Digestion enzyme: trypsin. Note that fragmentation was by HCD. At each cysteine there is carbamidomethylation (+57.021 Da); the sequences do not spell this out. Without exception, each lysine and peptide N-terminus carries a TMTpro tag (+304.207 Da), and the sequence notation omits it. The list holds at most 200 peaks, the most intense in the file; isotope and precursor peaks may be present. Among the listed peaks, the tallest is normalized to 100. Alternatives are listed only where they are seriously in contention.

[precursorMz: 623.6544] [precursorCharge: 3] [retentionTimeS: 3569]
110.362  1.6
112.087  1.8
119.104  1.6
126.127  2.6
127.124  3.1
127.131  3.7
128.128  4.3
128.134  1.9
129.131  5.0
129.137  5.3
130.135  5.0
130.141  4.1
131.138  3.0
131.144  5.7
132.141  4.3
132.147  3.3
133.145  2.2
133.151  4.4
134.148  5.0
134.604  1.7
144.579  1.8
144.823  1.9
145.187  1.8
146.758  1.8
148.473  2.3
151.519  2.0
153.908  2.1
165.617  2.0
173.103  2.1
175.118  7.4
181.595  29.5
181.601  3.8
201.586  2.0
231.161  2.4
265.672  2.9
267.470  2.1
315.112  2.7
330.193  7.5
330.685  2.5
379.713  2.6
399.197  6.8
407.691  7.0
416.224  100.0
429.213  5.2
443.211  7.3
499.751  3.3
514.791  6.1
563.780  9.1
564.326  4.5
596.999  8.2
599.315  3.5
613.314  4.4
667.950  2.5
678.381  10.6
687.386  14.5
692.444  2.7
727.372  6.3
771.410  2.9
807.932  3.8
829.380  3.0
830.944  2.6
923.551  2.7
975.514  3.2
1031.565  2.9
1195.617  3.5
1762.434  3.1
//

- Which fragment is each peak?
  y1	175.118
y4	416.224
b1++	231.161
b4++	407.691
b5++	443.211
b6++	499.751
b7++	563.780
b8++	613.314
b10++	727.372
y4-NH3	399.197
b2-H3PO4++	265.672
b3-H3PO4++	330.193
b7-H3PO4++	514.791
b8-H3PO4++	564.326
b10-H3PO4++	678.381
immonium R-NH3	112.087
reporter	126.127
reporter	127.124
reporter	127.131
reporter	128.128
reporter	128.134
reporter	129.131
reporter	129.137
reporter	130.135
reporter	130.141
reporter	131.138
reporter	131.144
reporter	132.141
reporter	132.147
reporter	133.145
reporter	133.151
reporter	134.148

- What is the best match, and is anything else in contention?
    RS(ph)EGALQVLDPGSR (very strong)

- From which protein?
  KN motif and ankyrin repeat domain-containing protein 3 (Kank3, Q9Z1P7), residues 278 to 291.

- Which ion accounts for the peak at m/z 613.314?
  For m/z 613.314, the assignment is b8++: the first 8 residues (RSEGALQV), charge 2+.